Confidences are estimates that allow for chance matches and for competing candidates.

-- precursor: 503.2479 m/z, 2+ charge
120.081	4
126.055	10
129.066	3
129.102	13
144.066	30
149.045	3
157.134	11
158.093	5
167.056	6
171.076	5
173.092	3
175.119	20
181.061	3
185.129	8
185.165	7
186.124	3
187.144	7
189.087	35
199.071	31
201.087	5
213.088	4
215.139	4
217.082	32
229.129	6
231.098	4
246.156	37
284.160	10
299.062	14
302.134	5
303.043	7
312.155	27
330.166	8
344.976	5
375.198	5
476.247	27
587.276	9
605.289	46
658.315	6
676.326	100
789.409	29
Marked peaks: 676.326 y6; 605.289 y5; 246.156 y2; 189.087 a2; 217.082 b2; 199.071 b2-H2O; 789.409 y7; 312.155 b3-H2O; 476.247 y4; 175.119 y1; 157.134 LA-CO internal; 587.276 y5-H2O; 185.129 LA internal; 330.166 b3; 187.144 TL-CO internal; 658.315 y6-H2O; 229.129 y2-NH3; 302.134 AET internal; 158.093 y1-NH3; 375.198 y3; 201.087 AE internal; 231.098 ET internal; 213.088 ET-H2O internal; 215.139 TL internal; 173.092 AE-CO internal
Ranked matches:
#1 DTLAETEAR | confident, 99%
Calculated mass: 1004.4775 Da
Mass error: +3.8 ppm
Taxon: Homo sapiens

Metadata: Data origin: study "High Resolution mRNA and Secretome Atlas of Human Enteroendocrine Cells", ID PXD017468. Derived from Homo sapiens. Conditions of this sample: material: organoid conditioned medium; treatment: forskolin; dose: 10 µM; time: 24 h secretion after 5 days differentiation; extract: 10 kDa filtrate, endogenous peptides. Cleaved with trypsin. Acquisition: HCD on Q Exactive HF.